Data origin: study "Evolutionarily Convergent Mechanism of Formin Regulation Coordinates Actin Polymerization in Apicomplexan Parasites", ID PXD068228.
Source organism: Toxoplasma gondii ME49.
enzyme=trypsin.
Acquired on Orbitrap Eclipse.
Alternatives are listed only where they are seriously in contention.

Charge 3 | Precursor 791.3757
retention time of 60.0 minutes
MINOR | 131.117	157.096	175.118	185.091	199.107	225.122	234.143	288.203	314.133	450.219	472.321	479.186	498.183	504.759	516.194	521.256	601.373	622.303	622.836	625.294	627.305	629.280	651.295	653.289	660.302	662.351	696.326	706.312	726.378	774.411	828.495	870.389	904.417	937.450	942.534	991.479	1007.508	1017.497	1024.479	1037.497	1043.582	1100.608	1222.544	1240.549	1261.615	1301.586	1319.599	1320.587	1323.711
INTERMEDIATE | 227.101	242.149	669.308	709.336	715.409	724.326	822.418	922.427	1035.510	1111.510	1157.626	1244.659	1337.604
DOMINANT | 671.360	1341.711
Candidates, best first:
* SDLEAHAPTLPESSDLSTASESK: very high
Mods: none
Calculated monoisotopic mass: 2371.1027 Da
Mass error: +1.1 ppm
Matched intensity: 38%
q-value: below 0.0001
Assigned peaks: 234.143 is y2, 314.133 is PES internal, 450.219 is y4, 516.194 is PESSD internal, 521.256 is y5, 622.303 is y6, 625.294 is a6, 629.280 is PESSDL internal, 653.289 is b6, 660.302 is y13-H2O²⁺, 669.308 is y13²⁺, 696.326 is a7, 706.312 is b7-H2O, 709.336 is y7, 724.326 is b7, 822.418 is y8, 904.417 is b9-H2O, 922.427 is b9, 937.450 is y9, 1017.497 is b10-H2O, 1024.479 is y10, 1035.510 is b10, 1111.510 is y11, 1222.544 is y12-H2O, 1240.549 is y12, 1261.615 is b12, 1319.599 is y13-H2O, 1320.587 is y13-NH3, 1337.604 is y13